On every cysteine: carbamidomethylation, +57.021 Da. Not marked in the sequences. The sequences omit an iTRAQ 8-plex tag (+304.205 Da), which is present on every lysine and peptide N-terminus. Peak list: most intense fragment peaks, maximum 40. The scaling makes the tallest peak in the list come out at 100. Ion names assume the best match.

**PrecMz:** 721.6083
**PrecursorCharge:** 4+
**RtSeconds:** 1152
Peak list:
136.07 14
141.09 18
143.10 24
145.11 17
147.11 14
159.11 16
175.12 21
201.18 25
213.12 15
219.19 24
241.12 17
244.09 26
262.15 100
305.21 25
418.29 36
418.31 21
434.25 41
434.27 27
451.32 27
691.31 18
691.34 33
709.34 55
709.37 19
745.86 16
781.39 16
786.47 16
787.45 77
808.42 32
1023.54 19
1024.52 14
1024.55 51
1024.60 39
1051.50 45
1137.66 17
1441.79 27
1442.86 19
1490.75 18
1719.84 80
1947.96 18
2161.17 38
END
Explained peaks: 175.12 is y1+, 262.15 is y2+, 305.21 is whole tag, 434.25 is b1+, 691.34 is b4-H2O+, 709.34 is b4+, 745.86 is y13++, 781.39 is y14++, 808.42 is b5+, 1051.50 is b7+, 1719.84 is y16+, 1947.96 is y18+
First choice: EMGSVQDLGTASASQVNREEIDSR (90%)
Formula: C109[13C]7H195N36[15N]O46S | Bond coverage: 10 of 23 | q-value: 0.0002 | Measured neutral mass: 2882.404 Da | Order taken from the database: M2-S4, G9-T10, S12-D22

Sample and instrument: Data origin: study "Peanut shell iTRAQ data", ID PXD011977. The sample under study is from Arachis hypogaea. Digestion: trypsin. MS instrument: TripleTOF 5600.